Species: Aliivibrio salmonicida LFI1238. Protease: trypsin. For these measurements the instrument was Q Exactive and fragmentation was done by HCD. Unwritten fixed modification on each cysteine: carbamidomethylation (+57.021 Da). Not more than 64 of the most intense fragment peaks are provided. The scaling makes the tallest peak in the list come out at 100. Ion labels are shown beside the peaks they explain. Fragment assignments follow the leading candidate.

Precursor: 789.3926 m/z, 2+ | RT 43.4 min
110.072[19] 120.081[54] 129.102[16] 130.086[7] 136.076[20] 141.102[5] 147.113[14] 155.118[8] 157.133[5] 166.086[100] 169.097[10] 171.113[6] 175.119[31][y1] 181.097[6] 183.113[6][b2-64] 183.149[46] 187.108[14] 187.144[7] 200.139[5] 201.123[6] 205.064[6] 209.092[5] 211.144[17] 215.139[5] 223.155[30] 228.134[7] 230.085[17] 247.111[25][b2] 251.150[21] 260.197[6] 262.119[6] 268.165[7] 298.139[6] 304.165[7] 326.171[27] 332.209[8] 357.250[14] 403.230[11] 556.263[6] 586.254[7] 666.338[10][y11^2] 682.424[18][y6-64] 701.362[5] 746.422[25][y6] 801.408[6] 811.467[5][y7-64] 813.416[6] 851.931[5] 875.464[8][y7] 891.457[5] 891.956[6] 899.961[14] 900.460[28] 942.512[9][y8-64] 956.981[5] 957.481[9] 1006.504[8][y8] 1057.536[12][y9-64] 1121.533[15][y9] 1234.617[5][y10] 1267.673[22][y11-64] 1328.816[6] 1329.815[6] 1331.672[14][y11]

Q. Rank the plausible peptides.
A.
* VM(ox)PLDMEPTM(ox)LLR (0.99)

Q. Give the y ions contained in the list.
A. y1, y6, y7, y8, y9, y10 and y11.

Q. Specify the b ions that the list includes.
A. b2.